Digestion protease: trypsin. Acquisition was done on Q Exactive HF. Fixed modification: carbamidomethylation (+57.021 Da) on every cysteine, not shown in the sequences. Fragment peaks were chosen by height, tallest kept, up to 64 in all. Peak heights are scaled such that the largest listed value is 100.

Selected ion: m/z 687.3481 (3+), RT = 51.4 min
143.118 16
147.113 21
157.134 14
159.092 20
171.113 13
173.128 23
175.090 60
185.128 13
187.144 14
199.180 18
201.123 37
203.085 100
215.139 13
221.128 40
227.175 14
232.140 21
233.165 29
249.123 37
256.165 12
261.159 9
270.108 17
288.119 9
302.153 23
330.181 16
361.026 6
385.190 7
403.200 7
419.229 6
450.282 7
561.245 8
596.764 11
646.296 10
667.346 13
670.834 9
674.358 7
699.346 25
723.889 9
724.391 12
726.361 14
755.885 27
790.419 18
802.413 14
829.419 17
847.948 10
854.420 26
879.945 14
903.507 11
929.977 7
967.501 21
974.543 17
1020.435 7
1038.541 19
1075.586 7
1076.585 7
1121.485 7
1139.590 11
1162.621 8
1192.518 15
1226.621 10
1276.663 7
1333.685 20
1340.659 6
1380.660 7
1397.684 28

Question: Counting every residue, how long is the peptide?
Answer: Length: 18 residues.

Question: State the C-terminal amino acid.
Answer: Residue: arginine (R).

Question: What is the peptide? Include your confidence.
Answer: MAVTFIGNSTAIQEM[Oxidation]FKR (near certain, 99%)

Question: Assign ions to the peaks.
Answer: 143.118 is internal AV-CO, 157.134 is internal AI-CO, 171.113 is internal AV, 173.128 is internal VT-CO, 175.090 is a2, 185.128 is internal AI, 201.123 is internal VT, 203.085 is b2, 221.128 is internal TF-CO, 233.165 is internal FI-CO, 249.123 is internal TF, 261.159 is internal FI, 302.153 is b3, 385.190 is b4-H2O, 403.200 is b4, 419.229 is internal AVTF, 450.282 is y3, 667.346 is y12-CH4SO^2, 670.834 is y11^2, 699.346 is y12^2, 723.889 is y13-CH4SO^2, 724.391 is y13-CH4SO^2 iso1, 726.361 is y5, 755.885 is y13^2, 790.419 is y6-CH4SO, 829.419 is y14^2, 847.948 is y15-CH4SO^2, 854.420 is y6, 879.945 is y15^2, 903.507 is y7-CH4SO, 967.501 is y7, 974.543 is y8-CH4SO, 1038.541 is y8, 1075.586 is y9-CH4SO, 1076.585 is y9-CH4SO iso1, 1139.590 is y9, 1162.621 is y10-CH4SO, 1226.621 is y10, 1276.663 is y11-CH4SO, 1333.685 is y12-CH4SO, 1340.659 is y11, 1380.660 is y12-NH3, 1397.684 is y12

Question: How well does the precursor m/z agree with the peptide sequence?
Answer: Calculation gives m/z 687.3483, hence an error of -0.3 ppm.

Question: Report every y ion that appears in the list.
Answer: y3, y5, y6, y7, y8, y9, y10, y11, y12, y13, y14 and y15.

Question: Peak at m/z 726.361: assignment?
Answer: Assignment for m/z 726.361: y5, i.e. the last 5 residues (EMFKR), charge 1+.